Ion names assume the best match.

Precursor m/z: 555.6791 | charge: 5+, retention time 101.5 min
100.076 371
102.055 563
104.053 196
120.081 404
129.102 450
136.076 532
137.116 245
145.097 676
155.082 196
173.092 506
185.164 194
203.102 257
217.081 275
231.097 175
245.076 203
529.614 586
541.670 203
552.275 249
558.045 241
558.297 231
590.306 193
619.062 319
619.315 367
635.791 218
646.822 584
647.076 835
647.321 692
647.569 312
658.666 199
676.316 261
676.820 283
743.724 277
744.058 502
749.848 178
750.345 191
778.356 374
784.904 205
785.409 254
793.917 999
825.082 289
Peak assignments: 793.917 -> y13++, 529.614 -> y13+++, 743.724 -> y19+++, 825.082 -> y21+++ +DE, 173.092 -> b2 +AT, 129.102 -> y1-H2O, 784.904 -> y13-H2O++, 785.409 -> y13-NH3++, 155.082 -> b2-H2O, 145.097 -> a2, 552.275 -> precursor-NH3^5, 102.055 -> immonium E, 744.058 -> y19+++ iso1
First choice: ATEDEGSEQKIPEATN(+0.98)RRVWELSK (low, 60%)
Measured neutral mass: 2773.359 Da

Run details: Sample origin: Homo sapiens. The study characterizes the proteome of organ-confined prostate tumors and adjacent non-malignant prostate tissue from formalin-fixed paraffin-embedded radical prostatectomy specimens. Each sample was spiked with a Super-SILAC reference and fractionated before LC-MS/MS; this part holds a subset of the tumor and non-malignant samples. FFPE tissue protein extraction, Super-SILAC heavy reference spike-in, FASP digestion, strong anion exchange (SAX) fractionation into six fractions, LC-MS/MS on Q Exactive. Recorded for this sample: material: prostate tissue (FFPE radical prostatectomy); extract: whole cell protein extract, SAX fractionated; method: Super-SILAC spike-in reference, Q Exactive. For digestion, trypsin was used. Fragmentation | HCD.